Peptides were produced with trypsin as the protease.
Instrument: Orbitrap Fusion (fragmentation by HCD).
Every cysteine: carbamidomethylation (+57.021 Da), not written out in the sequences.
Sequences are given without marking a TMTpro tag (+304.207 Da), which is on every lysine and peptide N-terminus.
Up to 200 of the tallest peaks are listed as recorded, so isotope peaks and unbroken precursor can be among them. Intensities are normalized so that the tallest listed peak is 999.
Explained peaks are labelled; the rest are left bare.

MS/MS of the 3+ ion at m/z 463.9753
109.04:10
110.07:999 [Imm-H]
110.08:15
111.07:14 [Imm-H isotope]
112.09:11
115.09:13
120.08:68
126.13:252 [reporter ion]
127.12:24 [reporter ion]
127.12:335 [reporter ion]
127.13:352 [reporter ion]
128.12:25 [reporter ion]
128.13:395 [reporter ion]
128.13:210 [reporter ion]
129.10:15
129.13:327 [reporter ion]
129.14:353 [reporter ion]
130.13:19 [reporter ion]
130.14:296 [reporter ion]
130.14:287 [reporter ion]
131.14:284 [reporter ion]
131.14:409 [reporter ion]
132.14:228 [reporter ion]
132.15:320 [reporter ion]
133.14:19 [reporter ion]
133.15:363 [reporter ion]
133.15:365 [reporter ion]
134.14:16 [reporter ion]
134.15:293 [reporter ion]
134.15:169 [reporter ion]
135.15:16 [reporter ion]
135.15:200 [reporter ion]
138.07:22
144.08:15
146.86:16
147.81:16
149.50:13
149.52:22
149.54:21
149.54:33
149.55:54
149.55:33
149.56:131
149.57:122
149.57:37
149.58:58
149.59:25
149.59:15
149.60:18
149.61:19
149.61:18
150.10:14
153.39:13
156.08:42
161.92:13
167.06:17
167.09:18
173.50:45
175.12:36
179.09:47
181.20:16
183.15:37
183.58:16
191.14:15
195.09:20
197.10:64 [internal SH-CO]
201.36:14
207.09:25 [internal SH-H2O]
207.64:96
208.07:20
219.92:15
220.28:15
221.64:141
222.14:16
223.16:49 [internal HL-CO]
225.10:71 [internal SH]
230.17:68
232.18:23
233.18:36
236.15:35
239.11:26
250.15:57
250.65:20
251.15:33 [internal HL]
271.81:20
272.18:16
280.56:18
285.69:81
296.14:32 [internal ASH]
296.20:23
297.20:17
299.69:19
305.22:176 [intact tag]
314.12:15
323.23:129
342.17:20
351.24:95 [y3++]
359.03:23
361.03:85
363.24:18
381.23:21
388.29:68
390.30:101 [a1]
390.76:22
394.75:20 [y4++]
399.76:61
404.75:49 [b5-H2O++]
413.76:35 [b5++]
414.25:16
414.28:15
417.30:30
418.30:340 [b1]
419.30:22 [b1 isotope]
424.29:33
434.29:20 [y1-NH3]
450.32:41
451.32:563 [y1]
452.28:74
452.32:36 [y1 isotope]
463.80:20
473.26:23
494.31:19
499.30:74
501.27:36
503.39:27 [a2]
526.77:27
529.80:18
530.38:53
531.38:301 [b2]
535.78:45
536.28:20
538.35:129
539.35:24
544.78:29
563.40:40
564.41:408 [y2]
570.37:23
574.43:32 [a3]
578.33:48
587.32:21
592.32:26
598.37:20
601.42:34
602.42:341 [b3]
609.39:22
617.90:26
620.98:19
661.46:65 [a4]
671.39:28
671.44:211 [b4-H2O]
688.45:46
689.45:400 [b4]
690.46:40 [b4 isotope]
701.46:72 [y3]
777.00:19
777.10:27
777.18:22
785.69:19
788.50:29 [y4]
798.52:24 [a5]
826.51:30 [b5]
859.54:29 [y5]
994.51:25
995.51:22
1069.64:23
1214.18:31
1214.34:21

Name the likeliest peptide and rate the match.
LLASHLK (confidence 99%)

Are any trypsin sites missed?
Missed sites: 0.

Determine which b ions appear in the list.
b1, b2, b3, b4 and b5.

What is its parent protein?
Adenine phosphoribosyltransferase (Aprt, P08030), residues 45 to 51.